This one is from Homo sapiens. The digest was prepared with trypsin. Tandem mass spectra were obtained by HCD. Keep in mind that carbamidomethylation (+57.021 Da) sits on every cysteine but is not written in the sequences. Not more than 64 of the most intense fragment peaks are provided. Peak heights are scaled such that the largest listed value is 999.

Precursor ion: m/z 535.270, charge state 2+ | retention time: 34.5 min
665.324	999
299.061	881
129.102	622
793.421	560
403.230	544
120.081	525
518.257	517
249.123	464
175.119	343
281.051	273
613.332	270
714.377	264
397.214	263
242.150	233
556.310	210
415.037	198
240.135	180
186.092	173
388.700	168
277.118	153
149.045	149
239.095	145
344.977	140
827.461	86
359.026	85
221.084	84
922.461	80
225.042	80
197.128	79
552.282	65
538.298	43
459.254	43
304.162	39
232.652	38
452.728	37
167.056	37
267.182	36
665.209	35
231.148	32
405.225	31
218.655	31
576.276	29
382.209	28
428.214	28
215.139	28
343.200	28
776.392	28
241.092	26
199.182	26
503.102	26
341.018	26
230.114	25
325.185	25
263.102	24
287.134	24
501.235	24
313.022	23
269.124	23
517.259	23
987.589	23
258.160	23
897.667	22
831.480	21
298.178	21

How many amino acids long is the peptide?
Its length is 8 residues.

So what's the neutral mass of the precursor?
Applying (m/z − 1.00728) × 2 yields 1068.525 Da.

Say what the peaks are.
120.081 = imm. F; 175.119 = y1; 249.123 = a2; 263.102 = internal-FD; 277.118 = b2; 287.134 = y2-17; 304.162 = y2; 388.700 = y6-17^2+; 397.214 = y6^2+; 403.230 = y3; 452.728 = y7-18^2+; 501.235 = y4-17; 518.257 = y4; 552.282 = b4; 665.324 = y5; 776.392 = y6-17; 793.421 = y6; 922.461 = y7

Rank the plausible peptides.
FEKFDVER
ID confidence: secure